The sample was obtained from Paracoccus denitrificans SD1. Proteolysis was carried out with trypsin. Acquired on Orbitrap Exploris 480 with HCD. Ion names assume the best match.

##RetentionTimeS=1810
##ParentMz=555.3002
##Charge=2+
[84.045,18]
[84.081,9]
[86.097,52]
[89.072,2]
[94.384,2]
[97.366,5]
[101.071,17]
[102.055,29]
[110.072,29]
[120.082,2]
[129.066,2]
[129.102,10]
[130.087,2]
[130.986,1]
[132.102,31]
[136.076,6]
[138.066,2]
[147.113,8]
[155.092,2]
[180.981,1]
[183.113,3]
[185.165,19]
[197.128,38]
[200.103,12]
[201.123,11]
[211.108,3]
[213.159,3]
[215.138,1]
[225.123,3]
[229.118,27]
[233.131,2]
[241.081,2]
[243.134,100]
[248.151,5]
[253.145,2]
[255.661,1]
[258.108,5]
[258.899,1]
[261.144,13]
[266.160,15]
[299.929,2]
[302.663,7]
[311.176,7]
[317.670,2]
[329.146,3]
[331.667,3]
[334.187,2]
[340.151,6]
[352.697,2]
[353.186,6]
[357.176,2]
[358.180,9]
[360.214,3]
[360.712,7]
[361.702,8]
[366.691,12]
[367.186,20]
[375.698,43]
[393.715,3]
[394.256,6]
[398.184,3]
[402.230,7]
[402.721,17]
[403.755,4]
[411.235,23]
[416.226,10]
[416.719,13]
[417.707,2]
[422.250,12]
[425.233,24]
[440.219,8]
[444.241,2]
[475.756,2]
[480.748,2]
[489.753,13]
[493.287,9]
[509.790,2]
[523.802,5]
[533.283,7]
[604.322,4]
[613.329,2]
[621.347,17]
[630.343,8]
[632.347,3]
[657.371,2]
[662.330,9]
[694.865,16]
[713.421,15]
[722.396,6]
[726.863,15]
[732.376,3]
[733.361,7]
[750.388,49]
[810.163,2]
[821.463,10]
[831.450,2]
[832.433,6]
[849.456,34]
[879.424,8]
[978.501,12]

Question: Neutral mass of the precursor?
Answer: 1108.586 Da = 2 × (m/z − 1.00728).

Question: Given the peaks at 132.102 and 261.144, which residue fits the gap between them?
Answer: With a residue mass of 129.043, glutamate (E) matches the gap of 129.042.

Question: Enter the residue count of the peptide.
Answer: A total of 10 residues.

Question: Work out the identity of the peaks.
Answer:
  84.045 Imm-E-18
  84.081 Imm-K-17
  86.097 Imm-L/I
  101.071 Imm-Q
  102.055 Imm-E
  110.072 Imm-H
  132.102 y1
  200.103 int. AQ
  201.123 int. EV-28
  211.108 int. EV-18
  229.118 int. EV
  243.134 y2-18
  248.151 b2-18
  258.108 int. QE
  261.144 y2
  266.160 b2
  302.663 b6-17(2+)
  311.176 b6(2+)
  329.146 int. AQE
  357.176 int. QEV
  360.214 y3
  366.691 b7-18(2+)
  367.186 b7-17(2+)
  375.698 b7(2+)
  394.256 a4
  416.226 b8-18(2+)
  416.719 b8-17(2+)
  422.250 b4
  425.233 b8(2+)
  480.748 b9-18(2+)
  489.753 b9(2+)
  493.287 b5
  604.322 b6-17
  621.347 b6
  722.396 a7
  732.376 b7-18
  733.361 b7-17
  750.388 b7
  821.463 a8
  831.450 b8-18
  832.433 b8-17
  849.456 b8
  978.501 b9

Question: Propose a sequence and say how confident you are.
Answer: HKGVAQEVEI [99%]

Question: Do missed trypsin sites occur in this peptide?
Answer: The peptide has 1, after K2.

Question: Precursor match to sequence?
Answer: The error is -1.6 ppm, given a calculated m/z of 555.3011.

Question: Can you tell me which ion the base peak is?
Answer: At m/z 243.134 the ion is y2-18, which denotes the last 2 residues (EI), charge 1+ after loss of water.